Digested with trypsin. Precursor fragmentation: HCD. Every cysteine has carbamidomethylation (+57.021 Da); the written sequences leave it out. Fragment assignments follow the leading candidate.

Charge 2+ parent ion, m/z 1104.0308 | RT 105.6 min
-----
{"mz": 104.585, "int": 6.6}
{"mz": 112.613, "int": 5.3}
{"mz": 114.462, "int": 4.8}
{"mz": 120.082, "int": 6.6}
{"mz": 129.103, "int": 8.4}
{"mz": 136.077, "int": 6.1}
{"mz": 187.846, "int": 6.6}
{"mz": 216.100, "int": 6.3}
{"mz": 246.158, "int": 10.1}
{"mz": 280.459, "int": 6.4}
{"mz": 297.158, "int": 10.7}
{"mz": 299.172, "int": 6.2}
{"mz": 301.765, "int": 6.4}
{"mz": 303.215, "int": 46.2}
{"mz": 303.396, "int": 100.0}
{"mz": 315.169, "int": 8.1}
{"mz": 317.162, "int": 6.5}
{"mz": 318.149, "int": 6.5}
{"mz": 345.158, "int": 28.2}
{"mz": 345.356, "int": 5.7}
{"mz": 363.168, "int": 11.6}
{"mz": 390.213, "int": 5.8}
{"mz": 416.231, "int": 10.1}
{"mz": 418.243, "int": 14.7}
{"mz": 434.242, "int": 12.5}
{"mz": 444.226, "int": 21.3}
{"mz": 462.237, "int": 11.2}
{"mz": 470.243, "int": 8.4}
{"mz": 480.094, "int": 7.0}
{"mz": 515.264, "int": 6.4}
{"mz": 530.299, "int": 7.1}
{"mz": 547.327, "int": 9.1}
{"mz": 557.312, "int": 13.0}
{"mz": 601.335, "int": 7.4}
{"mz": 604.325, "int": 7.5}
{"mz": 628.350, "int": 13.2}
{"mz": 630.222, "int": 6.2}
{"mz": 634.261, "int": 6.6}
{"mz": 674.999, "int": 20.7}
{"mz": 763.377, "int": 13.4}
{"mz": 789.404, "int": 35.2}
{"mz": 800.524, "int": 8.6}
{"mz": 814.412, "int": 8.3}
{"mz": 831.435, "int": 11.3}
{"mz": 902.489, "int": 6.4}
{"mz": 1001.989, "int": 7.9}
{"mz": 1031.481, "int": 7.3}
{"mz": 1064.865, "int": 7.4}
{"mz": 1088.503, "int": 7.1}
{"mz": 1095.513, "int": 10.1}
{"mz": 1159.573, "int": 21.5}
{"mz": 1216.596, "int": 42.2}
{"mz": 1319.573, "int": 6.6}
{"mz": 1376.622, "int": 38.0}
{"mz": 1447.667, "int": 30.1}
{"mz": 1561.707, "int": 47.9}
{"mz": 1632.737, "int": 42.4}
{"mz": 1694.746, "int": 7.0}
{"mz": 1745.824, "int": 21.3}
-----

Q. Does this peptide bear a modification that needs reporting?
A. No modification to report.

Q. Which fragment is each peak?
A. {"303.215": "y2", "418.243": "y3", "604.325": "y4", "789.404": "y6", "902.489": "y7", "1159.573": "y9", "1216.596": "y10", "1376.622": "y11", "1447.667": "y12", "1561.707": "y13", "1632.737": "y14", "1745.824": "y15", "1001.989": "y18^2", "363.168": "b4", "462.237": "b5", "831.435": "b9", "129.103": "y1-H2O", "345.158": "b4-H2O", "444.226": "b5-H2O", "557.312": "b6-H2O", "628.350": "b7-H2O", "814.412": "b9-NH3", "434.242": "a5", "1095.513": "precursor-NH3^2", "216.100": "GGT internal", "299.172": "LAN internal", "315.169": "GGTV internal", "120.082": "Imm-F"}

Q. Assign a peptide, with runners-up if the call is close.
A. FGGTVLANACGPCIGQWDRK (0.99)